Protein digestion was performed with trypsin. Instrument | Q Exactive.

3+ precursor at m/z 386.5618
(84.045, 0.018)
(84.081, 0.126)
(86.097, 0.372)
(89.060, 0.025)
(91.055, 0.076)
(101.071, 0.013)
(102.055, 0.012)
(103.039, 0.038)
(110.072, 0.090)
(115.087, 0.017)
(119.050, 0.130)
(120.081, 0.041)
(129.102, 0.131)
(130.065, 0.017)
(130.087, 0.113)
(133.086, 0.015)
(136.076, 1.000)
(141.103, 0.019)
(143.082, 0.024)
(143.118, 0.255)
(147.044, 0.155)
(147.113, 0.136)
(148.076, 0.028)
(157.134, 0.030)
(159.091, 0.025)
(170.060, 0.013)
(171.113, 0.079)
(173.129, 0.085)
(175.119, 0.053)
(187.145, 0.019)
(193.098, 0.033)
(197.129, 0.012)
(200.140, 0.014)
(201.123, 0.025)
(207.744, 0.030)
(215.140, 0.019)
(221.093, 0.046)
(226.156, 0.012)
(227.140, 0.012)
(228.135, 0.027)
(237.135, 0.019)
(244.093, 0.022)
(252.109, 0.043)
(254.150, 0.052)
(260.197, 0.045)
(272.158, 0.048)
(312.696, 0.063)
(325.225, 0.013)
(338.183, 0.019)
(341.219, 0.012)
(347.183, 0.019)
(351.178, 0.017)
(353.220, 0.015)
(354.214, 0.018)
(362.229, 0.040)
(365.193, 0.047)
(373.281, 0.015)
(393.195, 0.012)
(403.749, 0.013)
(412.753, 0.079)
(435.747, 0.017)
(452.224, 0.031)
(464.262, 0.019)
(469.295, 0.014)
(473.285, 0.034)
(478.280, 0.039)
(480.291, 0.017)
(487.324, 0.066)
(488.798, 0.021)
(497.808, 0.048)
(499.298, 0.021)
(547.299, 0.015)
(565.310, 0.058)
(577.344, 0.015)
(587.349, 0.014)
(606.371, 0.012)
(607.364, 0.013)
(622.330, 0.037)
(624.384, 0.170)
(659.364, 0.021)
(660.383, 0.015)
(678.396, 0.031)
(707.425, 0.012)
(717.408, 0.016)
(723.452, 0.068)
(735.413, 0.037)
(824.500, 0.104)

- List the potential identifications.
  YGLTVHNILK
Posterior probability: 99%
Alternative assignments: none found

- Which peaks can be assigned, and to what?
  84.081 (imm K-NH3) | 86.097 (imm L/I) | 110.072 (imm H) | 129.102 (y1-H2O) | 130.087 (y1-NH3) | 136.076 (imm Y) | 143.118 (internal GL-CO) | 147.113 (y1) | 171.113 (internal GL) | 173.129 (internal TV-CO) | 187.145 (y3++) | 193.098 (a2) | 197.129 (internal LT-H2O) | 200.140 (internal NI-CO) | 201.123 (internal TV) | 215.140 (internal LT) | 221.093 (b2) | 228.135 (internal NI) | 237.135 (internal VH) | 252.109 (internal HN) | 260.197 (y2) | 312.696 (y5++) | 338.183 (internal TVH) | 341.219 (internal NIL) | 351.178 (internal VHN) | 362.229 (y6++) | 365.193 (internal HNI) | 373.281 (y3) | 403.749 (y7-H2O++) | 412.753 (y7++) | 452.224 (internal TVHN) | 464.262 (internal VHNI) | 469.295 (y8++) | 478.280 (internal HNIL) | 487.324 (y4) | 488.798 (y9-H2O++) | 497.808 (y9++) | 624.384 (y5) | 723.452 (y6) | 824.500 (y7)

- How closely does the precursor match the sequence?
  Compared with the calculated m/z (386.5608), the error amounts to +2.7 ppm.

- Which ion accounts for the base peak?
  What appears at m/z 136.076 is imm Y, namely the immonium ion of tyrosine.